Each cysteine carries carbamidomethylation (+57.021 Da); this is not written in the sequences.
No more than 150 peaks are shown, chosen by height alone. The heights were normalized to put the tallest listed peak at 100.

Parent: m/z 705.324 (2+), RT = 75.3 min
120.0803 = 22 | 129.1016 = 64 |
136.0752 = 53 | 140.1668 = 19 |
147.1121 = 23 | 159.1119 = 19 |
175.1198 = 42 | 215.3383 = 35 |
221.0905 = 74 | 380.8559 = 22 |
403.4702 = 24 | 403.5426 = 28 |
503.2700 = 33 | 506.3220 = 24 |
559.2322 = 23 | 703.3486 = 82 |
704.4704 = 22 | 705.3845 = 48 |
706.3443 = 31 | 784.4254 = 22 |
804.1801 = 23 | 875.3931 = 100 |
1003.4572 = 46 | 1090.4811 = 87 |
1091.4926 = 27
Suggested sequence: YGVSQGDAEAAWR
Estimated confidence: 99%
Modifications: none; Elemental formula: C61H88N18O21; Calculated mass: 1408.6371 Da; Matched intensity: 55%; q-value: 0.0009; Neutral mass: 1408.633 Da; Residues the ladder does not order: Y1-G2, G6-D7, A8-E9, A10-W12
Fragment annotation:
y1 175.1198
y4 503.2700
y6 703.3486
y8 875.3931
y9 1003.4572
y10 1090.4811
b2 221.0905
Imm-Y 136.0752
y10 isotope 1091.4926

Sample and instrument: Species of origin: Sus scrofa domesticus. Protease used: trypsin. Measured on Q Exactive HF (HCD).